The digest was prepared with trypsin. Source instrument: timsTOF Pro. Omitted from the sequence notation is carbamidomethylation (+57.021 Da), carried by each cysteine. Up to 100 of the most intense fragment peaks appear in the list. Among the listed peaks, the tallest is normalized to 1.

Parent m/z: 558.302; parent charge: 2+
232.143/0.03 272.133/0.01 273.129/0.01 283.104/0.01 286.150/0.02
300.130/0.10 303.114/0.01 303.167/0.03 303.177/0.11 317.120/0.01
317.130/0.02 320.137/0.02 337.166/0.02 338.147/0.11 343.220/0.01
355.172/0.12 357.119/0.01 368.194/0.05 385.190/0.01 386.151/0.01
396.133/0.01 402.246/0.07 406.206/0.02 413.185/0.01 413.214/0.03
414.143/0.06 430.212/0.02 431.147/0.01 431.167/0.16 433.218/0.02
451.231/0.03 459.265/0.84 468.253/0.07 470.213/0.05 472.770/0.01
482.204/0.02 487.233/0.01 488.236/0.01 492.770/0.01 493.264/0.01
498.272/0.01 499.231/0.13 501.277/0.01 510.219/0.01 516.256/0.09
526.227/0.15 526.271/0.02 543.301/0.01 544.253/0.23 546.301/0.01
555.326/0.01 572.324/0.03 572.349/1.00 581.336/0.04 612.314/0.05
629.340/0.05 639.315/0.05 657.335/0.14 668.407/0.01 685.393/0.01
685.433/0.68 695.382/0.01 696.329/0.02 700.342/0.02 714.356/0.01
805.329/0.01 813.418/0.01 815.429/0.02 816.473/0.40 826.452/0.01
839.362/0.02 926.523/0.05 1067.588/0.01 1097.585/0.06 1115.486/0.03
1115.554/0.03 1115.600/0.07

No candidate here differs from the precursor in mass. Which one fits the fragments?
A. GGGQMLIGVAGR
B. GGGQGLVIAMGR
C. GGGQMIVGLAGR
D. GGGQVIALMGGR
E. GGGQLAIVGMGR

A = GGGQMLIGVAGR. b and y ions matched to peaks: 16 for A, 5 for B, 13 for C, 5 for D and 6 for E.

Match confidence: 99%
What each peak is: 232.143 [y2]; 272.133 [a4]; 283.104 [b4-NH3]; 286.150 [y3-NH3]; 300.130 [b4]; 303.177 [y3]; 343.220 [y7²⁺]; 402.246 [y4]; 414.143 [b5-NH3]; 430.212 [int. GQML]; 431.167 [b5]; 459.265 [y5]; 472.770 [y9²⁺]; 492.770 [y10-NH3²⁺]; 501.277 [y10²⁺]; 516.256 [a6]; 544.253 [b6]; 555.326 [y6-NH3]; 572.349 [y6]; 629.340 [a7]; 657.335 [b7]; 668.407 [y7-NH3]; 685.433 [y7]; 714.356 [b8]; 813.418 [b9]; 816.473 [y8]; 1115.600 [parent]